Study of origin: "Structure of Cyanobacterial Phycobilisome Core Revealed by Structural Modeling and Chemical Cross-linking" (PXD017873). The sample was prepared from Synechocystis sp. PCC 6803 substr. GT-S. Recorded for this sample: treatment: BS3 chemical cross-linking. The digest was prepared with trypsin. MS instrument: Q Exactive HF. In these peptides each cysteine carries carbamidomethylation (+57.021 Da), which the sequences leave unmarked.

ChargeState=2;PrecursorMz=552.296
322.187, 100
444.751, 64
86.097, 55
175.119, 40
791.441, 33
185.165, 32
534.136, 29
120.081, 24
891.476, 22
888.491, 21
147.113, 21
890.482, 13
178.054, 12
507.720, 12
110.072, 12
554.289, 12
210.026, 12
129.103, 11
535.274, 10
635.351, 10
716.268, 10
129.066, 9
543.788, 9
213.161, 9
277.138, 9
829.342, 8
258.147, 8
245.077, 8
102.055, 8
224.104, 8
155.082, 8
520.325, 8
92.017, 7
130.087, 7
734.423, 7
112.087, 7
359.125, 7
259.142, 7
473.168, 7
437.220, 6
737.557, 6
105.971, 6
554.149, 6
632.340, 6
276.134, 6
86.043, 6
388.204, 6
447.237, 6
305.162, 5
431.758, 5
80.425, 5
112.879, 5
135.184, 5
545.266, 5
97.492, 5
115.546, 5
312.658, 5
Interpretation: GASPGVDVVFR, almost certain
Modified residues: none | Backbone bonds with an ion: 8 of 10 | Source protein: CyanoP (psbP, P73952) | Position in protein: 57-67 | Species: Synechocystis sp.
Peak identities: R-NH3 immonium at 112.087 | F immonium at 120.081 | b2 at 129.066 | internal-PG at 155.082 | y1 at 175.119 | y2-NH3 at 305.162 | y2 at 322.187 | y8++ at 444.751 | y4 at 520.325 | precursor-NH3++ at 543.788 | y5 at 635.351 | y6 at 734.423 | y7 at 791.441 | y8 at 888.491